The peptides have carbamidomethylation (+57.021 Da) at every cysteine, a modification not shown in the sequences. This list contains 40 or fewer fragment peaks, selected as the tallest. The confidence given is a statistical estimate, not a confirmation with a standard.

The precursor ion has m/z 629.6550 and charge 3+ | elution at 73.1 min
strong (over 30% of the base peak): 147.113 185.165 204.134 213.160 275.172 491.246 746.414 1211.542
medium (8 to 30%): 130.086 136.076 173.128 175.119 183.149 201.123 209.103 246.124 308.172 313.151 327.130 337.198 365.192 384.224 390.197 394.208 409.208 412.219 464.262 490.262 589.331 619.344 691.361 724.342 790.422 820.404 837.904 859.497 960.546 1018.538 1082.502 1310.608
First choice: IVGVAHVEDFESITDAGK
P(correct): 0.99
Next best: none in contention
Elemental formula: C83H131N21O29
Theoretical neutral mass: 1885.9422 Da
Error: +0.5 ppm
Share of listed intensity explained: 60%
Bond coverage: 12 of 17
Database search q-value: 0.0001
Organism: Cajanus cajan
Observed mass: 1885.943 Da
Assigned peaks:
- y1-NH3, 130.09
- y1, 147.11
- int. SI-CO, 173.13
- a2, 185.17
- int. SI, 201.12
- y2, 204.13
- int. AH, 209.10
- b2, 213.16
- y5++, 246.12
- y3, 275.17
- int. VAH, 308.17
- int. GVAH, 365.19
- y4, 390.20
- y5, 491.25
- y7, 691.36
- y13++, 724.34
- y8, 820.40
- y16++, 837.90
- y10, 1082.50
- y11, 1211.54
- y12, 1310.61

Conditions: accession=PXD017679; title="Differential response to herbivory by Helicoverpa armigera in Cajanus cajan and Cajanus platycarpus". The material is from Cajanus cajan. The sample: material: leaf. The sample was digested using trypsin. Data acquired on Q Exactive HF.